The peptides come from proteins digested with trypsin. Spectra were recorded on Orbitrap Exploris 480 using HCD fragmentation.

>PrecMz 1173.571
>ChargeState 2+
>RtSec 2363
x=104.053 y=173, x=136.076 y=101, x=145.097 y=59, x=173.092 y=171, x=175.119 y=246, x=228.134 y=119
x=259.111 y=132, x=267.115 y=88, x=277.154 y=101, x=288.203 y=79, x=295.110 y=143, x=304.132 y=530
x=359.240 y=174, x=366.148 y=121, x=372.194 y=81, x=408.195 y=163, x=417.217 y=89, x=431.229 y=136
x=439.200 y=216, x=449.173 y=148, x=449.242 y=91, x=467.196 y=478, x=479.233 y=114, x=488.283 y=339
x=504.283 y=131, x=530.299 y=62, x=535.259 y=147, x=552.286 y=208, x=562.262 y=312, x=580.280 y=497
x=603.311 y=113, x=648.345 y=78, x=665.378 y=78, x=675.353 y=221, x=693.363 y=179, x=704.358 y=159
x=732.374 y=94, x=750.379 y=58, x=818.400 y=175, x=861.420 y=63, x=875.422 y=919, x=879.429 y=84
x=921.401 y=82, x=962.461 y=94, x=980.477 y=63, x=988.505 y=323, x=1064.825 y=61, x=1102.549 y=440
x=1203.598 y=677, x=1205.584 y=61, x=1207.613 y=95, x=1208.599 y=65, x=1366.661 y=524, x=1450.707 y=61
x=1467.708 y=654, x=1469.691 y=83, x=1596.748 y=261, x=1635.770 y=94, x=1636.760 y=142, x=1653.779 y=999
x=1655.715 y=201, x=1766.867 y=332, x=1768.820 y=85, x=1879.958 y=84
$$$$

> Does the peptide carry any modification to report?
No.

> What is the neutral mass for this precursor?
2345.127 Da, obtained as 2 × (m/z − 1.00728).

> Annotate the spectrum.
imm M 104.053, imm Y 136.076, a2+ 145.097, b2+ 173.092, y1+ 175.119, NL internal 228.134, MY-CO internal 267.115, YL internal 277.154, y2+ 288.203, MY internal 295.110, b3+ 304.132, y3+ 359.240, AMY internal 366.148, MYL internal 408.195, a4+ 439.200, b4+ 467.196, AMYL internal 479.233, y4+ 488.283, a5+ 552.286, b5+ 580.280, y5+ 603.311, b6-H2O+ 675.353, b6+ 693.363, y6+ 704.358, b7-H2O+ 732.374, b7+ 750.379, y7+ 818.400, b8-H2O+ 861.420, y8+ 875.422, b8+ 879.429, b9-H2O+ 962.461, b9+ 980.477, y9+ 988.505, y10+ 1102.549, y11+ 1203.598, y12+ 1366.661, y13+ 1467.708, y14+ 1596.748, y15-H2O+ 1635.770, y15-NH3+ 1636.760, y15+ 1653.779, y16+ 1766.867

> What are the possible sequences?
TAMYLLGETYTNLGNTDEAIR (prob. 99%)

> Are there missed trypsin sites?
No.

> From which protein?
Tetratricopeptide TPR_2 repeat protein (Amuc_0544, B2UP12), residues 497 to 517.